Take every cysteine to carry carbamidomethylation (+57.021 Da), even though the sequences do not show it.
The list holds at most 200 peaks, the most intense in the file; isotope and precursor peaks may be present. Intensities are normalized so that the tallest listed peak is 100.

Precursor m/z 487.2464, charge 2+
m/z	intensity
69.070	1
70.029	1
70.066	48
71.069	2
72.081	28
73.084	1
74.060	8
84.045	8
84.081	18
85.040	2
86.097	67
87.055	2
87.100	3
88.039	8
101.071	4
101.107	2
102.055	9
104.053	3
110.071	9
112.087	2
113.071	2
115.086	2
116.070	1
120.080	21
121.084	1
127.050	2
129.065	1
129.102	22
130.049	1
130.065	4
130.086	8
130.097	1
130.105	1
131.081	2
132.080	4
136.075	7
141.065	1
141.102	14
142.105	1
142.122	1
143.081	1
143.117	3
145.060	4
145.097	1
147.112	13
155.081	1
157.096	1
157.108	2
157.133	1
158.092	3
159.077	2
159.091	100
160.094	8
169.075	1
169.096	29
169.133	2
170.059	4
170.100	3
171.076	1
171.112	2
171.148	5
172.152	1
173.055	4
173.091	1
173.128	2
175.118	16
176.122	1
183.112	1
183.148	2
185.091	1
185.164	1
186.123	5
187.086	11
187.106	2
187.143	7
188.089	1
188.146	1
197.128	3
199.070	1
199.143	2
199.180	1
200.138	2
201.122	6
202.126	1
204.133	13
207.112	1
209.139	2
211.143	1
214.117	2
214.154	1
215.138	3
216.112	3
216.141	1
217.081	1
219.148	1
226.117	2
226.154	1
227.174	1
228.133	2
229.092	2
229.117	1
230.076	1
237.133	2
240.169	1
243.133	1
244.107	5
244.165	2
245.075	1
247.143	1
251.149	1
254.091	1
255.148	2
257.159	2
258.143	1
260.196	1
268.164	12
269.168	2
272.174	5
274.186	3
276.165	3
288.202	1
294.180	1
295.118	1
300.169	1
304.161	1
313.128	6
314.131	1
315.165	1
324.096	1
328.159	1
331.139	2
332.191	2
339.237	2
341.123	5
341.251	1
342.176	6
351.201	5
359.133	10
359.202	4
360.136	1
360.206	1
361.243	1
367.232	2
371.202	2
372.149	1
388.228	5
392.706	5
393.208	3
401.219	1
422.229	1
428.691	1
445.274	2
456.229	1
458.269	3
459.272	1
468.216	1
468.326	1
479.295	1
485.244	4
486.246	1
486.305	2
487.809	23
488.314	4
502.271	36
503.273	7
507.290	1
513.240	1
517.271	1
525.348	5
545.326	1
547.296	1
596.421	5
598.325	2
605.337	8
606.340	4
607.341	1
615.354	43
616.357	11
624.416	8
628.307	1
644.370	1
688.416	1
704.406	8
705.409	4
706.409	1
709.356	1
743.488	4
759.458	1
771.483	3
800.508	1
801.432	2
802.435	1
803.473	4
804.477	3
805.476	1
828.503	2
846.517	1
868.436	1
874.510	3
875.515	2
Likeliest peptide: DGWINNVR (99%)
Theoretical neutral mass: 972.4777 Da
Precursor mass error: +0.5 ppm
Explained intensity: 44%
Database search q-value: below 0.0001
Source protein: Coronin (CORO7, A0A671Y994)
Location: 20-27
Species: Sparus aurata
Measured neutral mass: 972.478 Da
Residues whose order the peaks leave open: D1-G2
Annotated peaks: 72.081: V immonium | 73.084: V immonium 13C | 86.097: L/I immonium | 87.055: N immonium | 87.100: L/I immonium 13C | 88.039: a1 | 112.087: R-NH3 immonium | 145.060: a2 | 157.108: y1-H2O | 158.092: y1-NH3 | 159.091: W immonium | 160.094: W immonium 13C | 173.055: b2 | 175.118: y1 | 176.122: y1 13C | 186.123: internal NV-CO | 200.138: internal IN-CO | 214.117: internal NV | 216.112: internal GW-CO | 228.133: internal IN | 229.092: internal NN | 244.107: internal GW | 257.159: y2-NH3 | 272.174: internal WI-CO | 274.186: y2 | 300.169: internal WI | 328.159: internal NNV | 331.139: a3 | 341.123: b3-H2O | 342.176: internal INN | 359.133: b3 | 360.136: b3 13C | 371.202: y3-NH3 | 388.228: y3 | 392.706: y6-NH3 2+ | 393.208: y6-NH3 2+ 13C | 401.219: y6 2+ | 485.244: y4-NH3 | 486.246: y4-NH3 13C | 502.271: y4 | 503.273: y4 13C | 598.325: y5-NH3 | 615.354: y5 | 616.357: y5 13C | 801.432: y6 | 802.435: y6 13C
Probable co-eluting peptide: RVLVGVFGK [z=2] - 147.112: y1 | 204.133: y2 | 351.201: y3 | 468.326: b4 | 507.290: y5 | 525.348: b5 | 624.416: b6 | 771.483: b7 | 828.503: b8

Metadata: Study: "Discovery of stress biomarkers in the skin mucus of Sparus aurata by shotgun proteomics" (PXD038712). Biological source: Sparus aurata. The sample: material: skin mucus; treatment: hypoxia. Cleaved with trypsin. The peptides were measured on Q Exactive.